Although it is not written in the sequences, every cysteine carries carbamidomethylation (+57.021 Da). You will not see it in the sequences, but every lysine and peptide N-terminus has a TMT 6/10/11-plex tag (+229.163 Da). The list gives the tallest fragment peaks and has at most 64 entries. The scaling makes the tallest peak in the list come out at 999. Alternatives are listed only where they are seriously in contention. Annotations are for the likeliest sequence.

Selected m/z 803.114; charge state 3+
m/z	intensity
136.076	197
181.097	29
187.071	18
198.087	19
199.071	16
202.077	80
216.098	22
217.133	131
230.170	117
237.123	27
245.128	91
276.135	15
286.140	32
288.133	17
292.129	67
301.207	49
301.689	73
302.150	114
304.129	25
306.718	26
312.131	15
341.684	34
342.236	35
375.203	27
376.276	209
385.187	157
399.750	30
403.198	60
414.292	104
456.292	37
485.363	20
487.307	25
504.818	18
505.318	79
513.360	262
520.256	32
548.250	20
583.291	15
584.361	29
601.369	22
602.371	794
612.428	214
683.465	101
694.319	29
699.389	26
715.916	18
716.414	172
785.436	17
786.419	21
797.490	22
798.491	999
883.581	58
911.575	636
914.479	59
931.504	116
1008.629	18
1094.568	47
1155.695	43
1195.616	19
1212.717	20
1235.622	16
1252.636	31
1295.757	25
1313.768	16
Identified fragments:
- 136.08: Imm-Y
- 187.07: int. AD
- 198.09: int. QS-H2O
- 216.10: int. QS
- 217.13: int. PF-CO
- 230.17: cleaved tag
- 245.13: int. PF
- 286.14: int. VAD
- 292.13: int. YQ
- 301.21: b1
- 301.69: y3^2
- 302.15: int. PFG
- 376.28: y1
- 403.20: int. PFGT
- 414.29: b2
- 485.36: a3
- 487.31: y2-H2O
- 505.32: y2
- 513.36: b3
- 584.36: y3-H2O
- 602.37: y3
- 612.43: b4
- 683.47: b5
- 694.32: int. PFGTYQ
- 699.39: y4-NH3
- 716.41: y4
- 785.44: y5-H2O
- 786.42: y5-NH3
- 798.49: b6
- 883.58: a7
- 911.58: b7
- 914.48: y6-NH3
- 931.50: y6
- 1008.63: b8
- 1094.57: y7
- 1155.70: b9
- 1195.62: y8
- 1212.72: b10
- 1235.62: y9-NH3
- 1252.64: y9
- 1295.76: b11-H2O
- 1313.77: b11
Top candidate: ALVVADLPFGTYQSNPEK
Match confidence: confident, 99%
Calculated mass: 2406.3201 Da; Cleavages seen: 16 of 17; Order not fixed by the main ion series: Q13-S14

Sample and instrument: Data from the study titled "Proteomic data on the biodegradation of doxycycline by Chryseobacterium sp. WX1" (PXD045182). The origin of the sample is Chryseobacterium sp. P567. Conditions of this sample: strain: WX1; material: cells; time: 24 h; medium: doxycycline degradation medium. The enzyme used for digestion was trypsin. The instrument in this experiment was Orbitrap Exploris 480; ions were fragmented by HCD.